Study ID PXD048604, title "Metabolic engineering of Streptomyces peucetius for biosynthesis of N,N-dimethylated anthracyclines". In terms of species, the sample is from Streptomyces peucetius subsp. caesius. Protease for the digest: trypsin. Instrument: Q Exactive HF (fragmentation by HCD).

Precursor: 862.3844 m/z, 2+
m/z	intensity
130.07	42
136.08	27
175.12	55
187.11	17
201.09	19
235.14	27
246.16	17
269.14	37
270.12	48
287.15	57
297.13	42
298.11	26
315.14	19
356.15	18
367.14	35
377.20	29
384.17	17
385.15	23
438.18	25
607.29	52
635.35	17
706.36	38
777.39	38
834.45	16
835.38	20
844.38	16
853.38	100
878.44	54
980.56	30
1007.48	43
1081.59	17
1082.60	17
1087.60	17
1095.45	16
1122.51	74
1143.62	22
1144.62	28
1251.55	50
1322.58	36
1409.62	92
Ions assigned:
y1	175.12
y3	377.20
y5	607.29
y6	706.36
y7	777.39
y8	878.44
y9	1007.48
y10	1122.51
y11	1251.55
y13	1409.62
b2	315.14
b2-H2O	297.13
b3-H2O	384.17
b3-NH3	385.15
a2	287.15
precursor-H2O^2+	853.38
int AE	201.09
Top candidate: QWSAEDETAVTEAMR
Confidence: 0.99
Also possible: none found
Mods: none
Elemental formula: C71H110N20O28S
Theoretical neutral mass: 1722.7519 Da
Matched intensity: 58%
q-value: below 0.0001
Observed mass: 1722.754 Da